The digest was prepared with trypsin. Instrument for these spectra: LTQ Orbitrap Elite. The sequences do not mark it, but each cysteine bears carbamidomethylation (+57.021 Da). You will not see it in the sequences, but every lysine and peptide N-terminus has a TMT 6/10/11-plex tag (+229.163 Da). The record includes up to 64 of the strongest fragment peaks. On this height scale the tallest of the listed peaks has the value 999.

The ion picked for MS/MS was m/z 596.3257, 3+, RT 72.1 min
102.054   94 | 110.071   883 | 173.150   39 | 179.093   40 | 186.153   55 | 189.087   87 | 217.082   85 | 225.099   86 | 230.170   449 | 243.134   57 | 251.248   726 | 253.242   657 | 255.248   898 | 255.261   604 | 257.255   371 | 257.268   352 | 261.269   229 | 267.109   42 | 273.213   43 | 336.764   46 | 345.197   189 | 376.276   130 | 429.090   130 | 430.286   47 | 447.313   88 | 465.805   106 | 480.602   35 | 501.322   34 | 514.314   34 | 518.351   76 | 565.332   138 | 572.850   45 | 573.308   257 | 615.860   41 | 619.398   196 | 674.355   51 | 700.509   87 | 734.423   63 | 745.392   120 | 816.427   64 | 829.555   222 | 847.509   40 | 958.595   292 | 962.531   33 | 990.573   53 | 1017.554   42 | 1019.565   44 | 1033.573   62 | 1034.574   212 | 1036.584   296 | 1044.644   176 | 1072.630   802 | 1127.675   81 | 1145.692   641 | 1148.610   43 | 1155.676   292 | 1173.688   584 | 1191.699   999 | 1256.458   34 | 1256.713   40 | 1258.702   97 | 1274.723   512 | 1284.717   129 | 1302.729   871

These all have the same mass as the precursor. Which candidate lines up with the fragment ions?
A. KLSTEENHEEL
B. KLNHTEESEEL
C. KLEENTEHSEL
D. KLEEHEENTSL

C.

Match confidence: fairly high
Matched peaks:
mz,ion
700.509,b2
829.555,b3
958.595,b4
1072.630,b5
1173.688,b6
1302.729,b7
243.134,y2-H2O
1155.676,b6-H2O
1284.717,b7-H2O
1044.644,a5
1145.692,a6
102.054,imm. E
110.071,imm. H
230.170,whole tag